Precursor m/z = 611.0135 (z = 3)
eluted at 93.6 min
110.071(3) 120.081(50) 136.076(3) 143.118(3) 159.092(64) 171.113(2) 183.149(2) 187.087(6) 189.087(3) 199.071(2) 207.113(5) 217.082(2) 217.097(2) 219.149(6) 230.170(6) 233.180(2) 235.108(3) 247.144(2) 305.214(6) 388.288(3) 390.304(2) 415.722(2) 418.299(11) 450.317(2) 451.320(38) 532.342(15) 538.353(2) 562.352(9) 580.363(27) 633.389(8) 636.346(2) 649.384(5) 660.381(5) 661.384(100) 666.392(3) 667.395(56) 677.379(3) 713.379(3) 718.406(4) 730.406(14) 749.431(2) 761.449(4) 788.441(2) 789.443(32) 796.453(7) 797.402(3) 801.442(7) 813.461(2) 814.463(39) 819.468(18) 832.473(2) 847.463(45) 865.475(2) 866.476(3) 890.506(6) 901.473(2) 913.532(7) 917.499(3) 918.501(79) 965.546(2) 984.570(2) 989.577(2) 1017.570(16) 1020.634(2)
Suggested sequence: (+304.21)-LNEWAVFSEK(+304.21)
Confidence: confident, 99%
Modifications: a TMTpro tag on the N-terminus and a TMTpro tag on K10; Monoisotopic mass: 1830.0173 Da; Error: +0.8 ppm; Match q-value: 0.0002; Precursor neutral mass: 1830.019 Da
Labelled peaks: 451.320 is y1; 580.363 is y2; 667.395 is y3; 814.463 is y4; 913.532 is y5; 984.570 is y6; 418.299 is b1; 532.342 is b2; 661.384 is b3; 847.463 is b4; 918.501 is b5; 1017.570 is b6; 562.352 is y2-H2O; 649.384 is y3-H2O; 796.453 is y4-H2O; 901.473 is b5-NH3; 390.304 is a1; 633.389 is a3; 819.468 is a4; 890.506 is a5; 989.577 is a6; 143.118 is AV-CO internal; 171.113 is AV internal; 189.087 is SE-CO internal; 199.071 is SE-H2O internal; 207.113 is FS-CO internal; 217.082 is SE internal; 217.097 is FS-H2O internal; 219.149 is VF-CO internal; 235.108 is FS internal; 247.144 is VF internal; 120.081 is immonium F; 159.092 is immonium W; 305.214 is whole tag

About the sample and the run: Derived from Rattus norvegicus. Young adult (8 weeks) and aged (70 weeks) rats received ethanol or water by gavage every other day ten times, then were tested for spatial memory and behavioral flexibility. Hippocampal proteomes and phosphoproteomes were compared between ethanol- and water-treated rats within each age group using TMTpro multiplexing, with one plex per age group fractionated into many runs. Recorded for this sample: material: hippocampus; time: young adult (8 weeks old at start); tmt mix: ethanol gavage and water gavage rats; fraction: 9. Protease used: trypsin. Instrument | Q Exactive HF.